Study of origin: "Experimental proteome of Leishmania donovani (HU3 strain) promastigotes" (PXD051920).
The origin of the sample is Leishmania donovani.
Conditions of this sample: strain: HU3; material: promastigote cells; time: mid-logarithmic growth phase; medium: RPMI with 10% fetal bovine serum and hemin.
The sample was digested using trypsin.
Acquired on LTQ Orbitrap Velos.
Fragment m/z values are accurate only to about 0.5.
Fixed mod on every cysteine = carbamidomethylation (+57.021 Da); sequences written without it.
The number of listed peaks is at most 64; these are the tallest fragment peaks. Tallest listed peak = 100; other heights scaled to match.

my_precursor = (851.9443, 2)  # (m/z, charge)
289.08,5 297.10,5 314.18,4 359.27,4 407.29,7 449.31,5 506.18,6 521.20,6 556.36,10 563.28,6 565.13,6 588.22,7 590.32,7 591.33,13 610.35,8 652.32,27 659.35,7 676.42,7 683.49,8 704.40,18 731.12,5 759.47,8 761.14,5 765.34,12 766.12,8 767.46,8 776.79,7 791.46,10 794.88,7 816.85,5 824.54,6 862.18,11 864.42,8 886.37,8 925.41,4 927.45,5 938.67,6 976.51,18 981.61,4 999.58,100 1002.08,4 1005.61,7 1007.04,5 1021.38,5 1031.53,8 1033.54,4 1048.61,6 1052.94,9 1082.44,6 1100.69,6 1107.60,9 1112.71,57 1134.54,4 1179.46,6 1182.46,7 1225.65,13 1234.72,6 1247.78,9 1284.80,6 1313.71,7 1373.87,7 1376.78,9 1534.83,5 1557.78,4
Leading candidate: LGCFLIFSLTCFPK
Match confidence: very likely, 90%
Molecular formula: C81H123N17O19S2
Calculated monoisotopic mass: 1701.8623 Da
Intensity explained: 42%
Backbone bonds with an ion: 5 of 13
Source protein: Gim5A protein, putative (CGC20_14885, A0A3Q8IVG4)
Location: 164-177
Residues the ladder does not order: L1-F4, F7-S8, T10-K14
Identified fragments:
289.08,5(none) 297.10,5(none) 314.18,4(none) 359.27,4(none) 407.29,7(none) 449.31,5(none) 506.18,6(none) 521.20,6(none) 556.36,10(none) 563.28,6(a5) 565.13,6(none) 588.22,7(none) 590.32,7(none) 591.33,13(b5) 610.35,8(none) 652.32,27(y5) 659.35,7(none) 676.42,7(a6) 683.49,8(none) 704.40,18(b6) 731.12,5(none) 759.47,8(none) 761.14,5(none) 765.34,12(y6) 766.12,8(none) 767.46,8(none) 776.79,7(none) 791.46,10(none) 794.88,7(none) 816.85,5(none) 824.54,6(none) 862.18,11(none) 864.42,8(none) 886.37,8(none) 925.41,4(none) 927.45,5(none) 938.67,6(none) 976.51,18(none) 981.61,4(y8-18) 999.58,100(y8) 1002.08,4(none) 1005.61,7(none) 1007.04,5(none) 1021.38,5(none) 1031.53,8(none) 1033.54,4(b9-18) 1048.61,6(none) 1052.94,9(none) 1082.44,6(none) 1100.69,6(none) 1107.60,9(none) 1112.71,57(y9) 1134.54,4(b10-18) 1179.46,6(none) 1182.46,7(none) 1225.65,13(y10) 1234.72,6(none) 1247.78,9(none) 1284.80,6(none) 1313.71,7(none) 1373.87,7(none) 1376.78,9(none) 1534.83,5(none) 1557.78,4(none)